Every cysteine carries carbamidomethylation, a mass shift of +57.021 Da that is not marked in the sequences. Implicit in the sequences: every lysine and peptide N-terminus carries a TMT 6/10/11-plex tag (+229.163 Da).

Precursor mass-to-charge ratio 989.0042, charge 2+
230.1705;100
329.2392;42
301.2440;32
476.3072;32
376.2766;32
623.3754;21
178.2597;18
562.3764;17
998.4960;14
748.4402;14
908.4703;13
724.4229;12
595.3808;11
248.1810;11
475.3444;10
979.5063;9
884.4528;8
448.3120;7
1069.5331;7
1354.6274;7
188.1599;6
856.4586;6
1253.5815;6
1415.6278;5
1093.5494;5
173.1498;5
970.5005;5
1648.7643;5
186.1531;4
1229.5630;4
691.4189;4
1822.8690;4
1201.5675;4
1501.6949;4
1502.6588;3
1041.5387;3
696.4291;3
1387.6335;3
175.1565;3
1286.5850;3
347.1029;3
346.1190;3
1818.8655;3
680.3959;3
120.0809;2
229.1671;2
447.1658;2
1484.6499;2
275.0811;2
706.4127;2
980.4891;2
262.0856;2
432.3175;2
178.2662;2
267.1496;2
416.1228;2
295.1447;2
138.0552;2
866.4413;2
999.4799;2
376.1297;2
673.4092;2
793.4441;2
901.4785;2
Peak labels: cleaved tag at 230.1705, b1 at 329.2392, a1 at 301.2440, b2 at 476.3072, y1 at 376.2766, b3 at 623.3754, y3 at 562.3764, b6 at 998.4960, y5 at 748.4402, y6 at 908.4703, b4 at 724.4229, a3 at 595.3808, y2 at 475.3444, y7 at 979.5063, b5 at 884.4528, a2 at 448.3120, b7 at 1069.5331, y10 at 1354.6274, a5 at 856.4586, y9 at 1253.5815, b10 at 1415.6278, y8 at 1093.5494, a6 at 970.5005, y12 at 1648.7643, b8 at 1229.5630, y4 at 691.4189, a8 at 1201.5675, y11 at 1501.6949, b11 at 1502.6588, a7 at 1041.5387, a4 at 696.4291, a10 at 1387.6335, b9 at 1286.5850, int. CGE at 347.1029, int. CNA at 346.1190, imm(F) at 120.0809, int. TCNA at 447.1658, b11-H2O at 1484.6499, int. CN at 275.0811, b4-H2O at 706.4127, prec-NH3(2+) at 980.4891, int. TC at 262.0856, int. FF-CO at 267.1496, int. FF at 295.1447, b5-H2O at 866.4413, int. TCN at 376.1297, y4-H2O at 673.4092
Matches:
1. VFFTCNACGESVK (very strong, 99%)
Molecular formula: C81[13C]8H139N19[15N]2O25S2; Intensity explained: 87%; Bonds covered: 12 of 12; Measured neutral mass: 1975.994 Da; Residues the ladder does not order: none

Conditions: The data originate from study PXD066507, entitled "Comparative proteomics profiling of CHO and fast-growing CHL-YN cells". The biological material was derived from Cricetulus griseus. Sample details: tmt channels: CHO-K1-IgG cells, CHL-YN-IgG cells, lung tissue (triplicates); fraction: 24. Proteins were proteolysed with trypsin. Run on Orbitrap Fusion Lumos, fragmented with HCD.